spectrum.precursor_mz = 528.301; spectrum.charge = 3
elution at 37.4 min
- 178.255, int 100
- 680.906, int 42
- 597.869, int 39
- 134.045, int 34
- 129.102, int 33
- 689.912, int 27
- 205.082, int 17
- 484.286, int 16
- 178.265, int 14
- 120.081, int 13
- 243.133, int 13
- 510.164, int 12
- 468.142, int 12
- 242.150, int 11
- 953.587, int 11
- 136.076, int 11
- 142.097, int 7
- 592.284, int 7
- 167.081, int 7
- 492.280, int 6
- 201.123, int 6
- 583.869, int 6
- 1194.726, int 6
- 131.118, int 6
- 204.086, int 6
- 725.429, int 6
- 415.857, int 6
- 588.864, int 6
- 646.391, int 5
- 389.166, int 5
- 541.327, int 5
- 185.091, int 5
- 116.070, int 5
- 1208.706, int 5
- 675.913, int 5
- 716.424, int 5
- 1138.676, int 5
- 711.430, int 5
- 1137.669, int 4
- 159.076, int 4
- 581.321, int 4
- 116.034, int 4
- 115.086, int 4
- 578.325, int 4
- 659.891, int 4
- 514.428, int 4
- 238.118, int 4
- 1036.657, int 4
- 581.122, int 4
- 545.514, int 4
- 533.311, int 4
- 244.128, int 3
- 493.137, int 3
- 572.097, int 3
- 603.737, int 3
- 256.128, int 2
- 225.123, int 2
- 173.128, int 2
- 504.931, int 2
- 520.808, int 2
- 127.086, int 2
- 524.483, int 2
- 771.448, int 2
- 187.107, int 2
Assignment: LQGGAKRVIISAPSAD
Match probability: 0.90
Molecular formula: C68H119N21O22 | Theoretical neutral mass: 1581.8839 Da | Explained intensity: 37% | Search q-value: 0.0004 | Protein match: Glyceraldehyde-3-phosphate dehydrogenase (GAPDH, P04406) | Position in protein: 112-127 | Neutral mass: 1581.881 Da
Ions assigned:
- 178.255, int 100 "unassigned"
- 680.906, int 42 "b14-H2O++"
- 597.869, int 39 "b12++"
- 134.045, int 34 "y1"
- 129.102, int 33 "unassigned"
- 689.912, int 27 "b14++"
- 205.082, int 17 "y2"
- 484.286, int 16 "unassigned"
- 178.265, int 14 "unassigned"
- 120.081, int 13 "unassigned"
- 243.133, int 13 "unassigned"
- 510.164, int 12 "unassigned"
- 468.142, int 12 "unassigned"
- 242.150, int 11 "b2"
- 953.587, int 11 "unassigned"
- 136.076, int 11 "unassigned"
- 142.097, int 7 "unassigned"
- 592.284, int 7 "unassigned"
- 167.081, int 7 "unassigned"
- 492.280, int 6 "unassigned"
- 201.123, int 6 "unassigned"
- 583.869, int 6 "unassigned"
- 1194.726, int 6 "b12"
- 131.118, int 6 "unassigned"
- 204.086, int 6 "unassigned"
- 725.429, int 6 "b15++"
- 415.857, int 6 "unassigned"
- 588.864, int 6 "b12-H2O++"
- 646.391, int 5 "b13++"
- 389.166, int 5 "y4"
- 541.327, int 5 "unassigned"
- 185.091, int 5 "unassigned"
- 116.070, int 5 "unassigned"
- 1208.706, int 5 "unassigned"
- 675.913, int 5 "unassigned"
- 716.424, int 5 "b15-H2O++"
- 1138.676, int 5 "unassigned"
- 711.430, int 5 "b7"
- 1137.669, int 4 "unassigned"
- 159.076, int 4 "unassigned"
- 581.321, int 4 "unassigned"
- 116.034, int 4 "y1-H2O"
- 115.086, int 4 "unassigned"
- 578.325, int 4 "unassigned"
- 659.891, int 4 "unassigned"
- 514.428, int 4 "unassigned"
- 238.118, int 4 "internal-SAP-H2O"
- 1036.657, int 4 "b10"
- 581.122, int 4 "unassigned"
- 545.514, int 4 "unassigned"
- 533.311, int 4 "unassigned"
- 244.128, int 3 "unassigned"
- 493.137, int 3 "unassigned"
- 572.097, int 3 "unassigned"
- 603.737, int 3 "unassigned"
- 256.128, int 2 "internal-SAP"
- 225.123, int 2 "b2-NH3"
- 173.128, int 2 "unassigned"
- 504.931, int 2 "unassigned"
- 520.808, int 2 "unassigned"
- 127.086, int 2 "unassigned"
- 524.483, int 2 "unassigned"
- 771.448, int 2 "unassigned"
- 187.107, int 2 "unassigned"

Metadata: Species of origin: Homo sapiens. Recorded for this sample: material: brain tumor tissue; clinical group: medulloblastoma; extract: HLA class II immunoprecipitation (Tü39 and L243). A protease was not used on the sample before the peptides were measured. Fragmentation was carried out by HCD, with Orbitrap Fusion Lumos as the instrument.